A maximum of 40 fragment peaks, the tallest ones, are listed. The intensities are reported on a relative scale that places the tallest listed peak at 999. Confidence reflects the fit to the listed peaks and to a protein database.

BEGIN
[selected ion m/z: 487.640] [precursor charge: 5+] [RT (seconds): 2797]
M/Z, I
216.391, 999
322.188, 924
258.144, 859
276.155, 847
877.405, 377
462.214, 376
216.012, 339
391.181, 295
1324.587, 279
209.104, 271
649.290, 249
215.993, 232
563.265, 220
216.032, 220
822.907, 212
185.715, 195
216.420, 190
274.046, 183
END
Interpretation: IAHPDDVKSHYYFAINTADEK
Conf.: highly likely, 90%
Calculated mass: 2433.1601 Da
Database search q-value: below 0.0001
Protein match: Homoserine dehydrogenase (IGS65_003390, A0AAX1K4B2)
Protein positions: 340-360
Taxon: Streptococcus mutans
Annotation: int(AH) (209.104), y_2-H2O (258.144), y_2 (276.155), b_3 (322.188), y_3 (391.181), y_4 (462.214), y_5 (563.265), b_6 (649.290), b_14++ (822.907)

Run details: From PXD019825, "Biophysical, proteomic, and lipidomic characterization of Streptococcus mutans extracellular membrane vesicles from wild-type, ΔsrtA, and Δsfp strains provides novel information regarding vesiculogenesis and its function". The sample comes from Streptococcus mutans serotype C. Sample details: material: cytoplasmic membrane; medium: Terleckyj defined medium; genotype: srtA deletion. Digestion was done with trypsin. Data were collected on Q Exactive HF.